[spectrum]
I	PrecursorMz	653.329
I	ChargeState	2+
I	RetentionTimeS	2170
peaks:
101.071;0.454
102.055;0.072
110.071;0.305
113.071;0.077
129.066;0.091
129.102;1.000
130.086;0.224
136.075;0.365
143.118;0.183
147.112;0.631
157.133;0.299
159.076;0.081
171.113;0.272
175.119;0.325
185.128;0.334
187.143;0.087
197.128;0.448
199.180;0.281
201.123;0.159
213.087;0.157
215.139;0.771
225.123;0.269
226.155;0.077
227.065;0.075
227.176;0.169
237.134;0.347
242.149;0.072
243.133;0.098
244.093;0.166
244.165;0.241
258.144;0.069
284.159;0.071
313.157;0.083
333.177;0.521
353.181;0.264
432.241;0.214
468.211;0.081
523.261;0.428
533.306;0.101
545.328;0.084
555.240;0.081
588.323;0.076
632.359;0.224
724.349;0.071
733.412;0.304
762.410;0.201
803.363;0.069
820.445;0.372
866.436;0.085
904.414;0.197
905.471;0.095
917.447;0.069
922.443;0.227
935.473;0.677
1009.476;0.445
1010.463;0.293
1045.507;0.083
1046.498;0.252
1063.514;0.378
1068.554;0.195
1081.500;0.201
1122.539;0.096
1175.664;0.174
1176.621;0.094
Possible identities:
1. EIQDSTSLVGEK (confident)
Elemental formula: C54H92N14O23
Theoretical neutral mass: 1304.6460 Da
Intensity explained: 54%
Bond coverage: 10 of 11
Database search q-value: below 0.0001
Organism: Nasonia vitripennis
Precursor neutral mass: 1304.643 Da
Peak annotations: y1 +K = 147.112, y3 +GE = 333.177, y4 +V = 432.241, y5 +L = 545.328, y6 +S = 632.359, y7 +T = 733.412, y8 +S = 820.445, y9 +D = 935.473, y10 +Q = 1063.514, y11 +I = 1176.621, b2 +EI = 243.133, y1-18 = 129.102, y1-17 = 130.086, y2-18 = 258.144, y9-18 = 917.447, y10-18 = 1045.507, y10-17 = 1046.498, y10-18^2+ = 523.261, b2-18 = 225.123, b3-18 = 353.181, b4-18 = 468.211, b5-18 = 555.240, a1 = 102.055, a2 = 215.139, internal-SL = 201.123, internal-IQ = 242.149, internal-QD = 244.093, Imm-Q = 101.071
Probable co-eluting peptide: ALLSC(+57.02)TQSTAVR, 2+, precursor 653.84. Ions: y1 = 175.119, b2 = 185.128, y5 = 533.306, y7 = 762.410, y8 = 922.443, y9 = 1009.476

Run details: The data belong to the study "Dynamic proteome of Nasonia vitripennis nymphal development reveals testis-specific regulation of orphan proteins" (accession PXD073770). Material from Nasonia vitripennis was analysed. Proteins were subjected to digestion with trypsin. Source instrument: Q Exactive HF.